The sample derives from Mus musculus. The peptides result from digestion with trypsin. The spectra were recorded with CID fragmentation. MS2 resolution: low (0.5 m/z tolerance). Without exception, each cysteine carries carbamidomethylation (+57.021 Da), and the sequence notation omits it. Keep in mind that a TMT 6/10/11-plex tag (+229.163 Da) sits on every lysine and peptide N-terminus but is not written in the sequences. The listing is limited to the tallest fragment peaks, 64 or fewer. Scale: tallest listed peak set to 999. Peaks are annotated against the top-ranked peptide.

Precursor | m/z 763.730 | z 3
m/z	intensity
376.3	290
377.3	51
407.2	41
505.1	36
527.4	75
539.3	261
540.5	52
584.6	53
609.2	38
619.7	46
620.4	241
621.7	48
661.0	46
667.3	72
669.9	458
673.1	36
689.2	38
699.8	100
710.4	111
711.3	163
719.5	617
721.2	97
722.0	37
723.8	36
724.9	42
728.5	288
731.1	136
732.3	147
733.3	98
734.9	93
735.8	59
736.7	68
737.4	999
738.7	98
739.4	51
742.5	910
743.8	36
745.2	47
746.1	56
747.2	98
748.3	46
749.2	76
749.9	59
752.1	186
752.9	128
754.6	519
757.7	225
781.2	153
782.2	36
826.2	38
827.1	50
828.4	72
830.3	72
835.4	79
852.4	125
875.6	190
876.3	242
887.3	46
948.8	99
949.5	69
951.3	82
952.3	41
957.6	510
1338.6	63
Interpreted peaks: 376.3 (y1 +K); 539.3 (y2 +Y); 667.3 (y3 +Q); 781.2 (y4 +N); 852.4 (y5 +A); 951.3 (y6 +V); 828.4 (b6); 527.4 (b8++ +PQ); 620.4 (b10++ +DA); 1338.6 (b11 +V); 669.9 (b11++); 719.5 (b12++ +V); 754.6 (b13++ +A); 876.3 (b15++ +NQ); 957.6 (b16++ +Y); 835.4 (y5-NH3); 710.4 (b12-H2O++); 757.7 (prec-H2O+++); 377.3 (y1 13C); 540.5 (y2 13C); 782.2 (y4 13C); 952.3 (y6 13C)
Best candidate: AAEPDDPQDAVVANQYK
How sure: good, 90%
PTMs: only the fixed ones
Elemental formula: C94[13C]8H159N23[15N]2O34
Calculated monoisotopic mass: 2288.1690 Da
Share of listed intensity explained: 46%
Cleavages seen: 9 of 16
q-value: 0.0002
From protein: Ubiquitin-conjugating enzyme E2 K (Ube2k, P61087)
Protein positions: 119-135
Measured neutral mass: 2288.168 Da